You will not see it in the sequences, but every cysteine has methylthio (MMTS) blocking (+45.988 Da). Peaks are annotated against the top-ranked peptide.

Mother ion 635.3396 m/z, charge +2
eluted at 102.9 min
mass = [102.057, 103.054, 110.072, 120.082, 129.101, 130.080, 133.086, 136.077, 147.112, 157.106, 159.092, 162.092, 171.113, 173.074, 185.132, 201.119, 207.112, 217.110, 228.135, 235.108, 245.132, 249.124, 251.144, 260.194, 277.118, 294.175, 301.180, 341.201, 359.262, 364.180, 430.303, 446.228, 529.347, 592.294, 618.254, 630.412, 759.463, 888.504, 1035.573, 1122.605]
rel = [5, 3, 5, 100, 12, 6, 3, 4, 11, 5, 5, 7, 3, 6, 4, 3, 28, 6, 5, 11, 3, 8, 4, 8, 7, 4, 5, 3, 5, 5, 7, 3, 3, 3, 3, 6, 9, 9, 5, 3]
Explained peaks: 147.112 = y1 +K | 260.194 = y2 +L | 359.262 = y3 +V | 430.303 = y4 +A | 630.412 = y6 +TV | 759.463 = y7 +E | 888.504 = y8 +E | 1035.573 = y9 +F | 1122.605 = y10 +S | 235.108 = b2 +FS | 129.101 = y1-18 | 207.112 = a2 | 171.113 = int VA | 249.124 = int FE-28 | 277.118 = int FE | 102.057 = Imm-E | 120.082 = Imm-F
Proposed peptides: {"FSFEETVAVLK": 0.99}
Mods: none; Elemental formula: C60H92N12O18; Error: -0.5 ppm; Intensity explained: 70%; Cleavages seen: 9 of 10; Observed mass: 1268.665 Da

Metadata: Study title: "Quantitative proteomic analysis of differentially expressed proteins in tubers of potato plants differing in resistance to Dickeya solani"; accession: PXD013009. Sample from Solanum tuberosum. Sample conditions: material: tuber tissue. The peptides result from digestion with trypsin. MS/MS acquired on Q Exactive.